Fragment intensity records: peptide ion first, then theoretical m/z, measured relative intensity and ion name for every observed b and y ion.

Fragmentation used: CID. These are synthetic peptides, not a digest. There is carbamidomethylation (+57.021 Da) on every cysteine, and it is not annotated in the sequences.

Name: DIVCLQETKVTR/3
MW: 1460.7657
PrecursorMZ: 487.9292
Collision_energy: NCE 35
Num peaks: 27
175.12 2 y1
188.12 1 y3(2+)
229.12 18 b2
252.17 1 y4(2+)
276.17 1 y2
302.69 2 y5(2+)
328.19 5 b3
367.21 5 y6(2+)
375.24 2 y3
431.24 7 y7(2+)
487.79 1 y8(2+)
488.22 1 b4
503.33 3 y4
544.28 1 b9(2+)
567.80 33 y9(2+)
601.30 2 b5
604.38 1 y5
617.33 100 y10(2+)
644.33 1 b11(2+)
673.88 1 y11(2+)
729.36 3 b6
733.42 2 y6
858.40 1 b7
861.48 1 y7
959.45 1 b8
974.56 1 y8
1087.55 1 b9

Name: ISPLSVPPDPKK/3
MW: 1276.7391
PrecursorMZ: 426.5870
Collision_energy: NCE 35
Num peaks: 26
138.11 1 y2(2+)
147.11 1 y1
186.63 2 y3(2+)
201.12 11 b2
244.15 1 y4(2+)
275.21 1 y2
292.67 1 y5(2+)
298.18 1 b3
341.20 18 y6(2+)
372.26 2 y3
411.26 1 b4
434.25 1 y8(2+)
487.29 1 y4
490.79 1 y9(2+)
498.29 1 b5
539.32 100 y10(2+)
566.32 1 b11(2+)
582.83 5 y11(2+)
584.34 3 y5
597.36 4 b6
681.39 3 y6
694.41 1 b7
780.46 1 y7
867.49 1 y8
906.49 1 b9
980.58 1 y9

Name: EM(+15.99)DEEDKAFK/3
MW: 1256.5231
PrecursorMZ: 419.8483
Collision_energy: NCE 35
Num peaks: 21
147.11 6 y1
183.11 1 y3(2+)
247.16 15 y4(2+)
277.09 2 b2
294.18 10 y2
304.67 98 y5(2+)
365.22 24 y3
369.20 100 y6(2+)
392.11 5 b3
433.72 99 y7(2+)
482.68 47 b8(2+)
493.31 8 y4
521.15 2 b4
556.22 4 b9(2+)
564.75 18 y9(2+)
608.34 2 y5
650.20 6 b5
737.38 2 y6
765.22 1 b6
866.43 1 y7
964.36 1 b8

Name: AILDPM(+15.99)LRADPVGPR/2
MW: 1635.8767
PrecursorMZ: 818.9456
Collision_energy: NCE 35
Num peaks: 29
272.17 1 y2
298.21 1 b3
329.19 1 y3
356.19 1 y7(2+)
413.24 1 b4
428.26 1 y4
434.24 1 y8(2+)
525.31 100 y5
564.30 1 y10(2+)
605.32 1 b11(2+)
612.83 85 y11(2+)
640.34 1 y6
657.33 1 b6
670.34 1 y12(2+)
683.36 1 b13(2+)
711.38 1 y7
770.41 2 b7
783.43 1 y14(2+)
867.48 1 y8
926.51 1 b8
980.56 1 y9
997.55 1 b9
1112.58 60 b10
1209.63 1 b11
1308.70 1 b12
1339.68 1 y12
1365.72 1 b13
1452.76 1 y13
1462.77 1 b14

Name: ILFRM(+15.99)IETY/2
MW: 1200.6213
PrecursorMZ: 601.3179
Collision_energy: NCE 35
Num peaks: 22
182.08 12 y1
227.18 12 b2
283.13 48 y2
339.19 1 b5(2+)
374.24 2 b3
395.74 2 b6(2+)
412.17 6 y3
414.70 1 y6(2+)
460.26 11 b7(2+)
488.23 19 y7(2+)
510.78 81 b8(2+)
525.26 1 y4
530.34 4 b4
544.78 3 y8(2+)
672.29 2 y5
677.38 6 b5
790.46 49 b6
828.39 6 y6
919.51 100 b7
975.46 29 y7
1020.55 33 b8
1088.54 2 y8

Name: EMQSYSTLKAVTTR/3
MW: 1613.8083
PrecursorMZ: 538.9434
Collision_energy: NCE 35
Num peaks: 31
175.12 1 y1
189.11 1 y3(2+)
238.65 2 y4(2+)
261.09 3 b2
274.16 1 y5(2+)
276.17 3 y2
338.21 5 y6(2+)
377.21 22 y3
389.15 1 b3
394.75 4 y7(2+)
445.28 11 y8(2+)
476.18 9 b4
476.28 9 y4
488.79 100 y9(2+)
547.32 22 y5
570.27 56 b10(2+)
570.32 56 y10(2+)
613.84 70 y11(2+)
619.81 1 b11(2+)
639.24 1 b5
670.33 6 b12(2+)
675.41 1 y6
677.87 34 y12(2+)
726.28 1 b6
743.39 1 y13(2+)
788.50 1 y7
827.32 1 b7
889.55 1 y8
940.41 1 b8
976.58 1 y9
1068.50 1 b9

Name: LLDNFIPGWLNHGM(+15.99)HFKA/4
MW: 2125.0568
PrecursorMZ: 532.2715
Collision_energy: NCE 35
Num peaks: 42
168.10 1 y4(3+)
183.11 1 y3(2+)
217.11 1 y5(3+)
218.15 1 y2
227.18 2 b2
236.12 1 y6(3+)
325.16 1 y5(2+)
342.20 1 b3
353.67 1 y6(2+)
357.51 1 y9(3+)
365.22 1 y3
419.54 2 y10(3+)
422.20 1 y7(2+)
438.55 1 y11(3+)
456.25 1 b4
479.22 2 y8(2+)
502.28 1 y4
508.59 4 y13(3+)
535.76 1 y9(2+)
557.61 1 y14(3+)
595.63 1 y15(3+)
603.31 25 b5
628.80 3 y10(2+)
633.97 9 y16(3+)
657.31 3 y11(2+)
671.66 2 y17(3+)
679.68 1 b17(3+)
705.84 100 y12(2+)
706.33 100 y6
716.40 7 b6
739.38 1 b13(2+)
762.38 2 y13(2+)
812.90 1 b14(2+)
813.45 1 b7
835.92 1 y14(2+)
843.39 1 y7
870.47 1 b8
881.43 1 b15(2+)
892.94 1 y15(2+)
950.45 1 y16(2+)
957.44 1 y8
1056.55 1 b9

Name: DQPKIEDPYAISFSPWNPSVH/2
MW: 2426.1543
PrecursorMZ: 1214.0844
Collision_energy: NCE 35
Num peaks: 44
341.15 1 b3
439.23 13 y4
469.24 1 b4
553.27 5 y5
579.27 1 y10(2+)
579.28 1 b10(2+)
582.32 8 b5
671.33 1 y12(2+)
679.34 1 b12(2+)
711.37 8 b6
739.35 2 y6
796.39 1 b14(2+)
801.39 1 y14(2+)
826.39 41 b7
836.40 26 y7
858.90 1 y15(2+)
923.43 21 y16(2+)
923.44 21 y8
923.45 21 b8
937.95 1 b16(2+)
994.97 3 b17(2+)
1043.50 4 b18(2+)
1044.02 4 y18(2+)
1070.51 10 y9
1086.51 5 b9
1092.54 54 y19(2+)
1136.55 7 b20(2+)
1156.57 19 y20(2+)
1157.54 64 y10
1157.55 64 b10
1270.62 38 y11
1270.63 38 b11
1341.66 10 y12
1357.66 4 b12
1504.72 12 y13
1504.73 12 b13
1591.76 15 b14
1601.77 100 y14
1688.82 1 b15
1716.80 12 y15
1845.84 9 y16
1874.90 4 b16
1958.93 5 y17
1988.94 16 b17

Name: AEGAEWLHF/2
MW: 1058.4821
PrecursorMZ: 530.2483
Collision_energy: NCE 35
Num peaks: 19
166.09 31 y1
201.09 100 b2
258.11 31 b3
303.15 39 y2
329.15 35 b4
366.18 13 y5(2+)
416.23 36 y3
430.21 10 y7(2+)
447.71 6 b8(2+)
458.19 73 b5
494.73 8 y8(2+)
602.31 53 y4
644.27 15 b6
731.35 43 y5
757.35 8 b7
802.39 6 y6
859.41 74 y7
894.41 4 b8
988.45 1 y8

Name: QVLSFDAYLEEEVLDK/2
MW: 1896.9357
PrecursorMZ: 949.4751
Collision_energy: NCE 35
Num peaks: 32
341.22 13 b3
375.22 24 y3
428.25 5 b4
474.29 12 y4
569.29 1 y9(2+)
575.32 4 b5
603.33 15 y5
662.32 7 y11(2+)
690.35 18 b6
732.38 32 y6
735.85 8 y12(2+)
761.38 18 b7
779.37 18 y13(2+)
835.91 27 y14(2+)
861.42 97 y7
885.45 37 y15(2+)
924.45 29 b8
974.50 100 y8
1037.53 11 b9
1137.57 98 y9
1166.57 11 b10
1208.60 77 y10
1295.62 7 b11
1323.63 83 y11
1424.66 11 b12
1470.70 49 y12
1523.73 9 b13
1557.73 58 y13
1636.81 8 b14
1670.82 54 y14
1751.84 14 b15
1769.88 2 y15

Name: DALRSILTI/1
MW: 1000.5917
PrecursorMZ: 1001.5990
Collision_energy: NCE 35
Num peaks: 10
300.16 1 b3
456.26 6 b4
543.29 3 b5
546.35 1 y5
656.37 3 b6
702.45 3 y6
769.46 5 b7
815.53 4 y7
870.50 10 b8
886.57 100 y8